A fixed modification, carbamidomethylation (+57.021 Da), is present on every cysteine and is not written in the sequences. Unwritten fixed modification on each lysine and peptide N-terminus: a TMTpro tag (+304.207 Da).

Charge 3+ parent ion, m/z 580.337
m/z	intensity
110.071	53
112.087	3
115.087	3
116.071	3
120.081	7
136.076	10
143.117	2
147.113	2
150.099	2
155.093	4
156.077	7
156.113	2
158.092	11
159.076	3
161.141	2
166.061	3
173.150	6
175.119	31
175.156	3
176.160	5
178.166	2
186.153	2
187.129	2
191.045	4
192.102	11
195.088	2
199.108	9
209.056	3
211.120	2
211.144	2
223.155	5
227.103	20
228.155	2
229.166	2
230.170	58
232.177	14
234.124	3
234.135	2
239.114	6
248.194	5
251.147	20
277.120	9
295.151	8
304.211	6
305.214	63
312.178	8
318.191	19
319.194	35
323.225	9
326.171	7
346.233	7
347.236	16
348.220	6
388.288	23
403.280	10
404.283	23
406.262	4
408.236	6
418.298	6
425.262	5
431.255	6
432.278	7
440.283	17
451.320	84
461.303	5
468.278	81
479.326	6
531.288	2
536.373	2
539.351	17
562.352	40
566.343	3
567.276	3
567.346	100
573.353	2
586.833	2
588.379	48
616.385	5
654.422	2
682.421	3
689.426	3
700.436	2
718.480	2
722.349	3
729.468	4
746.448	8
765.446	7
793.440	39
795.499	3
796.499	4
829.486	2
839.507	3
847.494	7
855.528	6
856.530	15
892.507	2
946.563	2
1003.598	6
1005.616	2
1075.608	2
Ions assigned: imm H = 110.071; imm Y = 136.076; int. TG = 159.076; int. PE-CO = 199.108; int. TH-CO = 211.120; int. PE = 227.103; int. TH = 239.114; cleaved tag = 305.214; int. VPE = 326.171; a1 = 440.283; y1 = 451.320; b1 = 468.278; a2 = 539.351; b2 = 567.346; y8^2 = 586.833; y2 = 588.379; y3 = 689.426; y4 = 746.448; a4 = 765.446; b4 = 793.440; y5-H2O = 829.486; y5 = 847.494; b5 = 892.507; y6 = 946.563; y7 = 1075.608
Best hit: YVPEVTGTHK (99%)
Modified residues: only the fixed ones | Intensity explained: 51% | Bonds covered: 9 of 9 | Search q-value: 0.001 | Taxon: Mus musculus | Stretches of unproven order: none

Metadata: Sample from Mus musculus. Sample conditions: material: chondrocytes; extract: total protein (unenriched); fraction: 08. The protease used was trypsin. For these measurements the instrument was Orbitrap Fusion Lumos.